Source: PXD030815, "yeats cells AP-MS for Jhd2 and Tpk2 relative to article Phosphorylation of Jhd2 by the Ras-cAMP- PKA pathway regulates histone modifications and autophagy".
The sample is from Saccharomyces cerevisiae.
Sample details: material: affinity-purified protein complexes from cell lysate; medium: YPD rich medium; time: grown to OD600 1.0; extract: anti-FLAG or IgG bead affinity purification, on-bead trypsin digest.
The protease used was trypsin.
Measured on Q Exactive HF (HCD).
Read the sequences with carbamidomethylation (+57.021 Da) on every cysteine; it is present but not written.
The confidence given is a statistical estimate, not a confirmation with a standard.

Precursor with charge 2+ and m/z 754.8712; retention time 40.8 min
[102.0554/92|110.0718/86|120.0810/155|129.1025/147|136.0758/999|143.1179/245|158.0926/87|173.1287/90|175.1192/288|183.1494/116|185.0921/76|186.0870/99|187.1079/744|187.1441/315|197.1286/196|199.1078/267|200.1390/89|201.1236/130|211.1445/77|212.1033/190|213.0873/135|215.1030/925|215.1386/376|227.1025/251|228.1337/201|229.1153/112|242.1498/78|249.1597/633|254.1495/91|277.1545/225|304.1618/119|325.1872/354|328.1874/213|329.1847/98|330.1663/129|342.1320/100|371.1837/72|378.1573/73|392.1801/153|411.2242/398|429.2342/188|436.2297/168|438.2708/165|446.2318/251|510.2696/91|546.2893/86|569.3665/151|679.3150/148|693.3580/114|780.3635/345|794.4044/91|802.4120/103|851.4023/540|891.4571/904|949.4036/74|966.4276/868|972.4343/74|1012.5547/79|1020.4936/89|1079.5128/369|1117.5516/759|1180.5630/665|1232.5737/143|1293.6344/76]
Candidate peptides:
* YLDPEPTFIEER	90%
Modified residues: none
Chemical formula: C69H101N15O23
Error: +5.5 ppm
Matched intensity: 34%
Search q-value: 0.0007
Protein's organism: Saccharomyces cerevisiae
Explained peaks:
136.0758  Y immonium
891.4571  y7
1117.5516  y9
249.1597  a2
175.1192  y1
446.2318  y7 2+
277.1545  b2
120.0810  F immonium
392.1801  b3
1232.5737  y10
304.1618  y2
693.3580  y5
342.1320  int DPE
102.0554  E immonium
794.4044  y6
1020.4936  y8
158.0926  y1-NH3
546.2893  y4